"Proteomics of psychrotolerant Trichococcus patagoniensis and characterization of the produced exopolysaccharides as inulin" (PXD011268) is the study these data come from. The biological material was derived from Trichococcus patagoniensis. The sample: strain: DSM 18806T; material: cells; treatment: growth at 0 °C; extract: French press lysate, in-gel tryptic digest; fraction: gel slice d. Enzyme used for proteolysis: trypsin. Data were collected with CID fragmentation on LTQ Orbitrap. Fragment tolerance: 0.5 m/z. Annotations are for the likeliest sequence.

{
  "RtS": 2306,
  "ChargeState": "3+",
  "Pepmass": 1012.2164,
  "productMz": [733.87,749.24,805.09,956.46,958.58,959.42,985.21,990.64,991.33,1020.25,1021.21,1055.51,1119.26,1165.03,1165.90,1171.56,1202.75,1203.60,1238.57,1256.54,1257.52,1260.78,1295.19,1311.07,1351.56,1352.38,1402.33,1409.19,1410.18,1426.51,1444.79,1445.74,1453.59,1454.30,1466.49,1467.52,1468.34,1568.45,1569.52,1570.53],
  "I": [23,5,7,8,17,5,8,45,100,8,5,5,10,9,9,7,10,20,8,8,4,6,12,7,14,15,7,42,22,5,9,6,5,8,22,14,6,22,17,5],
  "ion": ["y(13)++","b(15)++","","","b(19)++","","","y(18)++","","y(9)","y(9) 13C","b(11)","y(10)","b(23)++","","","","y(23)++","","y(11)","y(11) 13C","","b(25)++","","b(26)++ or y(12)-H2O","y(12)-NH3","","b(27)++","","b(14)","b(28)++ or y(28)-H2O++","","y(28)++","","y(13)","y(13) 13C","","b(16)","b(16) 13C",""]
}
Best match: KASQTNPTGGILEEAAPIHVSNIM[Oxidation]LIDAK, probability 0.90
Calculated monoisotopic mass: 3033.5805 Da; Share of listed intensity explained: 59%; Cleavages seen: 12 of 28; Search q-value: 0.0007; Species: Trichococcus patagoniensis; Observed mass: 3033.627 Da; Residues the ladder does not order: A2-N6, P7-I11, L12-E14, P17-I18, S21-I23, M24-L25, I26-D27, A28-K29